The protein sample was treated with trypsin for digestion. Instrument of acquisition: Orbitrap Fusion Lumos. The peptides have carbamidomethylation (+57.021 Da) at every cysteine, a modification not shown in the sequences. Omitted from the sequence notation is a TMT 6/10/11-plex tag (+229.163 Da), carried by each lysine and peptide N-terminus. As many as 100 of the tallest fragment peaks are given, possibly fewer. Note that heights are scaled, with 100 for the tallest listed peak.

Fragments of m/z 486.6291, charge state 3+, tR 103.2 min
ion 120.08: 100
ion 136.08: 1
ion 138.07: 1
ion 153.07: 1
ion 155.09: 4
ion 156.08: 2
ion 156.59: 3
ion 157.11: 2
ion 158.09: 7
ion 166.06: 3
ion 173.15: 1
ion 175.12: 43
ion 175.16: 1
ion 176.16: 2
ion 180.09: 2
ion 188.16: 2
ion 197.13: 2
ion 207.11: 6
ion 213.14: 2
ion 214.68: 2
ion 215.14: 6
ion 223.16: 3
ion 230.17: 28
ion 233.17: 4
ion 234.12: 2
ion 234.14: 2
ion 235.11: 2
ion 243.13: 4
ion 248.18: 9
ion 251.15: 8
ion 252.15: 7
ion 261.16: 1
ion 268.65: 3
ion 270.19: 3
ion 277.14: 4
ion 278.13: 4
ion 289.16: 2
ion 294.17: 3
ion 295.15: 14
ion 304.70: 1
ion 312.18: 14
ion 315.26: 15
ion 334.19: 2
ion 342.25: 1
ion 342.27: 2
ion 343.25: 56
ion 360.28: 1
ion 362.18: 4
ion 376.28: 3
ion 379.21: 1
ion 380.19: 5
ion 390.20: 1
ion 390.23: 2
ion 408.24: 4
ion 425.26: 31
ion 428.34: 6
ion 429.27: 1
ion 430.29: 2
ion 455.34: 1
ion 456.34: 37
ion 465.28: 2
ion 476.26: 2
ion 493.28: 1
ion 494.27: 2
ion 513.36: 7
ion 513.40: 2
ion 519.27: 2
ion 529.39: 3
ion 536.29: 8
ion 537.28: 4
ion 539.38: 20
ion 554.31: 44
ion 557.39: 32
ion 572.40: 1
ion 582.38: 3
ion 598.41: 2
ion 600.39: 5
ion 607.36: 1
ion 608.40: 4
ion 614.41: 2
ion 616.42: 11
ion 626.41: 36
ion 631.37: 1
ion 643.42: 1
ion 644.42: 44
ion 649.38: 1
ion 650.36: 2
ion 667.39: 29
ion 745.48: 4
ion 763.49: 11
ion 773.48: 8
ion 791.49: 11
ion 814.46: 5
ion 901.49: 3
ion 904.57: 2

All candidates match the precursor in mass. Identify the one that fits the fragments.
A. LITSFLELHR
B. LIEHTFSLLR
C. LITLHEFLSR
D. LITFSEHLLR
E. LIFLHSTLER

It is A, LITSFLELHR.

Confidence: 0.99
Assigned peaks: 120.08 (F immonium), 156.59 (y2++), 157.11 (y1-H2O), 158.09 (y1-NH3), 175.12 (y1), 197.13 (int. IT-H2O), 207.11 (int. SF-CO), 213.14 (y3++), 215.14 (int. IT), 223.16 (int. LH-CO), 230.17 (cleaved tag), 233.17 (int. FL-CO), 235.11 (int. SF), 243.13 (int. LE), 251.15 (int. LH), 261.16 (int. FL), 268.65 (y4-H2O++), 294.17 (y2-H2O), 295.15 (y2-NH3), 312.18 (y2), 315.26 (a1), 343.25 (b1), 362.18 (int. ELH-H2O), 380.19 (int. ELH), 390.20 (int. FLE), 408.24 (y3-NH3), 425.26 (y3), 428.34 (a2), 456.34 (b2), 493.28 (int. LELH), 529.39 (a3), 536.29 (y4-H2O), 537.28 (y4-NH3), 539.38 (b3-H2O), 554.31 (y4), 557.39 (b3), 616.42 (a4), 626.41 (b4-H2O), 644.42 (b4), 649.38 (y5-H2O), 650.36 (y5-NH3), 667.39 (y5), 763.49 (a5), 773.48 (b5-H2O), 791.49 (b5), 814.46 (y6), 901.49 (y7), 904.57 (b6)